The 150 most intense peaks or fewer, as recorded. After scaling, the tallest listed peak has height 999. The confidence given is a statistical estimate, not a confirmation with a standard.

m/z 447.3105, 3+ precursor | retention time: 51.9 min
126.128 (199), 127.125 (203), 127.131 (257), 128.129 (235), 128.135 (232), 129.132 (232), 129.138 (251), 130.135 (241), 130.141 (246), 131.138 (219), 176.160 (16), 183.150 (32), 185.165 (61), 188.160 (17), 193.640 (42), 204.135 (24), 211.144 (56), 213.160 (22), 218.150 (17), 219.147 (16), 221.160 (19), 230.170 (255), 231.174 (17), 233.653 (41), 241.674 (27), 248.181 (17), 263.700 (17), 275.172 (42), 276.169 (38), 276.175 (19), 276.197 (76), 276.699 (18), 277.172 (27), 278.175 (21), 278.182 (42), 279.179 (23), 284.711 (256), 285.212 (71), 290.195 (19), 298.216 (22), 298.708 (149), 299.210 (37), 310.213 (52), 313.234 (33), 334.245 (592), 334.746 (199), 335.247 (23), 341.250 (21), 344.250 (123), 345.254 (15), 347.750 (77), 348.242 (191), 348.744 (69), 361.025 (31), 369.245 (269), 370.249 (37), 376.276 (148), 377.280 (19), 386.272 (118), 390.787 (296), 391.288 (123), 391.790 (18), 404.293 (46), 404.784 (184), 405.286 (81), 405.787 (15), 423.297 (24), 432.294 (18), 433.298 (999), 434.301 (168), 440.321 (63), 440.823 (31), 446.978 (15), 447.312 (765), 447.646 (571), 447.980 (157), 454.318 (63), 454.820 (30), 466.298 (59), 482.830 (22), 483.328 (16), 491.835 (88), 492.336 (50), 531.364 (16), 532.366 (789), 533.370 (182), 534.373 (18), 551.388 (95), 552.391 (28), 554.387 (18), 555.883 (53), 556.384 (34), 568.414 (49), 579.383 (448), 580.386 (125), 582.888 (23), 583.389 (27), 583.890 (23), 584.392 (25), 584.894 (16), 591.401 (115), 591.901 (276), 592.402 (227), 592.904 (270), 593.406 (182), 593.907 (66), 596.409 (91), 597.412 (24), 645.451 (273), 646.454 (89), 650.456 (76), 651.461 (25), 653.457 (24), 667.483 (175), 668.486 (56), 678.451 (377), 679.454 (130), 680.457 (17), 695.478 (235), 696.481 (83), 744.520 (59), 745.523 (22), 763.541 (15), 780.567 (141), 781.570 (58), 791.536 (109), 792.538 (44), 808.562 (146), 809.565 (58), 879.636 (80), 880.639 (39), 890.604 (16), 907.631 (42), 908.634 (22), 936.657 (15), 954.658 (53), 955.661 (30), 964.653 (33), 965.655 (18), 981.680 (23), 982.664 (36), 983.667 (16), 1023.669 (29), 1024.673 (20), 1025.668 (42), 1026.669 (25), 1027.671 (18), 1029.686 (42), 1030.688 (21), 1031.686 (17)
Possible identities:
1. [+229.1629]-RPLVIVGK[+229.1629], 0.99
Modifications: a TMT 6/10/11-plex tag on the N-terminus and a TMT 6/10/11-plex tag on K8
Formula: C57[13C]8H116N14[15N]2O13
Calculated mass: 1338.9117 Da
Precursor error: -1.5 ppm
Cleavages seen: 6 of 7
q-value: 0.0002
From protein: 2-hydroxyacyl-CoA lyase (Hacl, Q7K3B7)
Neutral mass: 1338.910 Da
Residues whose order the peaks leave open: P2-L3
Fragment annotation: y2 = 433.298, y3 = 532.366, precursor³⁺ = 447.312, precursor³⁺+i = 447.646, b3-NH3 = 579.383, b4-NH3 = 678.451, y4 = 645.451, reporter ion = 127.131, tag ion = 230.170, reporter ion = 129.138, reporter ion = 130.141, reporter ion = 130.135, reporter ion = 128.129, b4 = 695.478, reporter ion = 128.135, reporter ion = 129.132, reporter ion = 131.138, reporter ion = 127.125, reporter ion = 126.128, b4²⁺ = 348.242, b5²⁺ = 404.784, y3+i = 533.370, a4 = 667.483, y2+i = 434.301, precursor³⁺+2i = 447.980, b3²⁺ = 298.708, y1 = 376.276, b5 = 808.562, a5 = 780.567, b4-NH3+i = 679.454, b3-NH3+i = 580.386, b1 = 386.272, b5-NH3 = 791.536, b3 = 596.409, y4+i = 646.454, b4+i = 696.481, b5²⁺+i = 405.286, a6 = 879.636, b4²⁺+i = 348.744, b6²⁺ = 454.318, LV-CO internal = 185.165, b2-NH3 = 466.298, y5 = 744.520, a5+i = 781.570, b5+i = 809.565, a4+i = 668.486, PL internal = 211.144, y7 = 954.658, PLV internal = 310.213, a3 = 568.414, b5-NH3+i = 792.538, b1²⁺ = 193.640, b6 = 907.631, b2-NH3²⁺ = 233.653, a6+i = 880.639, b3²⁺+i = 299.210, b7 = 964.653, PL-CO internal = 183.150, b6²⁺+i = 454.820, y7+i = 955.661, b3+i = 597.412, PLVI internal = 423.297, b7²⁺ = 482.830, LV internal = 213.160, b6+i = 908.634, y5+i = 745.523, y1+i = 377.280, b3-NH3²⁺ = 290.195, y3+2i = 534.373, b7+i = 965.655, b4-NH3+2i = 680.457, tag ion+i = 231.174, b7²⁺+i = 483.328, b6-NH3 = 890.604, a7 = 936.657, b5²⁺+2i = 405.787

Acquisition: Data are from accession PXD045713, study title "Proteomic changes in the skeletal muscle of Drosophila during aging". The sample material stems from Drosophila melanogaster. Experimental condition: run type: fraction series; strain: w1118; material: thorax (skeletal muscle), male; mixed conditions: age 1 week and 8 weeks; fraction: 15. Cleavage enzyme: trypsin. Instrument used: Orbitrap Fusion. Fragmentation used: HCD.